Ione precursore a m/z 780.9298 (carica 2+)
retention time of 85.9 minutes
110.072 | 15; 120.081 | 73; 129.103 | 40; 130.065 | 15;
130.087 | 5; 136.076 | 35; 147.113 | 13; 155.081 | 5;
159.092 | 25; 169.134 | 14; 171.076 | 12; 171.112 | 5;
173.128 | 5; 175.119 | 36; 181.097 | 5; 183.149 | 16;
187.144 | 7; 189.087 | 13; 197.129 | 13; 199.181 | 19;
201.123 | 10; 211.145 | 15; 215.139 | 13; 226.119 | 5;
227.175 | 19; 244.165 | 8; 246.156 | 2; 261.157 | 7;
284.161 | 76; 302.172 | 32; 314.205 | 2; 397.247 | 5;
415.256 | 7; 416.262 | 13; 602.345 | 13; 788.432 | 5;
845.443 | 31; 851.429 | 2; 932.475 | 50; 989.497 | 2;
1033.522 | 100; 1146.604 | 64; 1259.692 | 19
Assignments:
mz,ion
175.119,y1 +R
246.156,y2 +A
416.262,y4 +GL
602.345,y5 +W
845.443,y7 +GW
932.475,y8 +S
1033.522,y9 +T
1146.604,y10 +L
1259.692,y11 +L
189.087,b2 +TS
302.172,b3 +L
415.256,b4 +L
171.076,b2-H2O
284.161,b3-H2O
397.247,b4-H2O
171.112,int GL
173.128,int SL-CO
187.144,int LT-CO
197.129,int LT-H2O
199.181,int LL-CO
201.123,int SL
215.139,int LT
227.175,int LL
159.092,Imm-W
Putative IDs:
1. TSLLLTSGWWGLAR (99%)
Mods: none | Theoretical neutral mass: 1559.8460 Da | Precursor mass error: -0.6 ppm | Explained intensity: 68% | Bond coverage: 10 of 13 | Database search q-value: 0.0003 | From protein: 7-dehydrocholesterol reductase (DWF5, Q9LDU6) | Protein positions: 348-361

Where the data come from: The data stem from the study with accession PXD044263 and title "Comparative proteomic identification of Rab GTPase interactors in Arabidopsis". The sample material stems from Arabidopsis thaliana. Conditions of this sample: strain: Col-0; material: roots; treatment: naphthyl acetic acid; dose: 5 µM; time: 3 days after treatment (17 days growth); medium: 0.3x Murashige and Skoog, 1% sucrose, liquid; extract: anti-GFP co-immunoprecipitation of crosslinked microsomes. The enzyme used for digestion was trypsin. The instrument was Q Exactive.